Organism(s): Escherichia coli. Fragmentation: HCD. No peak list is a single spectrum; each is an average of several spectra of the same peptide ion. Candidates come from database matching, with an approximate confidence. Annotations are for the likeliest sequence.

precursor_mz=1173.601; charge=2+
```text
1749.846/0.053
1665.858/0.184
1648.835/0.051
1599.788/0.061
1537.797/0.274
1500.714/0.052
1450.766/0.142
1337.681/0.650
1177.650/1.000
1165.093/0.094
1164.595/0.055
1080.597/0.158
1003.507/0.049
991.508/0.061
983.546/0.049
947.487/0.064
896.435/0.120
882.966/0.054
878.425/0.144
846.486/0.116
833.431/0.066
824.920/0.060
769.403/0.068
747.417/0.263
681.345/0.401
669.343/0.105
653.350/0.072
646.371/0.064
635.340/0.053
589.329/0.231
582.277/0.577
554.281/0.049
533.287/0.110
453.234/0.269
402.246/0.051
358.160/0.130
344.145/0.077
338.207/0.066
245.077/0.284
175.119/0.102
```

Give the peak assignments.
y1 (175.12) | internal-DE (245.08) | b3 (338.21) | internal-DEV (344.15) | internal-LDE (358.16) | y3 (402.25) | b4 (453.23) | y4 (533.29) | a5 (554.28) | b5 (582.28) | y10++ (589.33) | y5 (646.37) | a6 (653.35) | y11++ (669.34) | b6 (681.35) | y6 (747.42) | y13++ (769.40) | y14-NH3++ (824.92) | y14++ (833.43) | y7 (846.49) | b8-H2O (878.43) | y15++ (882.97) | b8 (896.44) | y16++ (947.49) | y8 (983.55) | b9-H2O (991.51) | y9 (1080.60) | precursor-H2O++ (1164.60) | precursor-NH3++ (1165.09) | y10 (1177.65) | y11 (1337.68) | y12 (1450.77) | b13 (1500.71) | y13 (1537.80) | b14 (1599.79) | y14-NH3 (1648.84) | y14 (1665.86)

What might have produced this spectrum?
Q(-17.03)LLDEVQSIC(+57.02)PPHVTIMQVR
Assignment confidence: 0.99
Other contenders: none

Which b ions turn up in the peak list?
b3, b4, b5, b6, b8, b13 and b14.

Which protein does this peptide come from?
UTP--glucose-1-phosphate uridylyltransferase (galU, P0AEP3), residues 89 to 108.